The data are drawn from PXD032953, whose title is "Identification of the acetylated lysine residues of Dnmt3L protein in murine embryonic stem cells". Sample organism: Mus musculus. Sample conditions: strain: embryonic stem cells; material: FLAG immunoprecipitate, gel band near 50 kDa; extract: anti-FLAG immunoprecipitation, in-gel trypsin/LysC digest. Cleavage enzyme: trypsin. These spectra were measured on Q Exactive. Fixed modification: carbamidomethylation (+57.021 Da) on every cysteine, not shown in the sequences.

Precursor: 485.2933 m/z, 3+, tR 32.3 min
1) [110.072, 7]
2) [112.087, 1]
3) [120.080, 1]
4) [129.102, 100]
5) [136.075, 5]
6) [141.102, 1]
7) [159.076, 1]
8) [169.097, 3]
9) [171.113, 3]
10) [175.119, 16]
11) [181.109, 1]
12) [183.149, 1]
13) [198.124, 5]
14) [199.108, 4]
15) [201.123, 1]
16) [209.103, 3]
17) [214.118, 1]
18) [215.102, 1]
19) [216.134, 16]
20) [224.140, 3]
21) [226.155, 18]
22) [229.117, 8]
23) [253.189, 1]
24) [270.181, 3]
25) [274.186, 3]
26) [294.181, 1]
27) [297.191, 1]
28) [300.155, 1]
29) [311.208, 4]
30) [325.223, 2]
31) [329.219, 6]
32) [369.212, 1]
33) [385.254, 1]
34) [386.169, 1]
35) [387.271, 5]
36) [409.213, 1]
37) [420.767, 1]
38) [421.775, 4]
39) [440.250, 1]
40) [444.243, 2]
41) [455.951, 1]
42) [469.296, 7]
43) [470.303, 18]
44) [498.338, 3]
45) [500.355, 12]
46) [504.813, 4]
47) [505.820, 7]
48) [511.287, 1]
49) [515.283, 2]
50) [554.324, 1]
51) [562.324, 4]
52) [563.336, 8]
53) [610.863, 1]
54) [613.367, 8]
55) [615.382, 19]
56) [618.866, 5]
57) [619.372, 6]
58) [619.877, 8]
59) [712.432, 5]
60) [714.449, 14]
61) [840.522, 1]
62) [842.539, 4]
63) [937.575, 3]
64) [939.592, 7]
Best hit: unassigned
Measured neutral mass: 1452.858 Da